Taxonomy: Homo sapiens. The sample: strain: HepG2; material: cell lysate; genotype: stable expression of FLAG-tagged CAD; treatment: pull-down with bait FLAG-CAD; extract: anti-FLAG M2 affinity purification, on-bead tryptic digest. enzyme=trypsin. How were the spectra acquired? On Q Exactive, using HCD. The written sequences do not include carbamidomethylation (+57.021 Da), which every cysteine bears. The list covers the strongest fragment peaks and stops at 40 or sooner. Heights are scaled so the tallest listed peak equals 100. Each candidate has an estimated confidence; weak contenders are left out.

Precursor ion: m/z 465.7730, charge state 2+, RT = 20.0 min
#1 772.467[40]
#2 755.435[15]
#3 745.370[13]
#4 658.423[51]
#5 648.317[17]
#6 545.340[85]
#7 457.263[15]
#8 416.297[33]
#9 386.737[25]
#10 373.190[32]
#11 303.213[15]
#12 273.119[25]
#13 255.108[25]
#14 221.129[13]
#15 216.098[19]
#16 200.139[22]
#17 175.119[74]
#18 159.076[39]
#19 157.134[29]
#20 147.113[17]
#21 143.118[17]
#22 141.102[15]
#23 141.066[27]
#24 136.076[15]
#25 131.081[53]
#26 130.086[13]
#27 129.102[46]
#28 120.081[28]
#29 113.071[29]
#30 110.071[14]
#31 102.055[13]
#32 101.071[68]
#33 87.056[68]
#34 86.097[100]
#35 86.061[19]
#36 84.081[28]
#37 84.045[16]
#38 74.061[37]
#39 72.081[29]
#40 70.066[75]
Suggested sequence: SQGLEKLR, 55%; or SQLGEKLR, 15%
Observed mass: 929.531 Da
Peak identities (top candidate):
| m/z | ion |
|---|---|
| 86.10 | imm(L/I) |
| 545.34 | y4 |
| 175.12 | y1 |
| 101.07 | imm(Q) |
| 658.42 | y5 |
| 416.30 | y3 |
| 84.08 | imm(K-NH3) |
| 273.12 | b3 |
| 255.11 | b3-H2O |
| 216.10 | b2 |
| 84.05 | imm(E-H2O) |
| 457.26 | parent-NH3++ |
| 102.06 | imm(E) |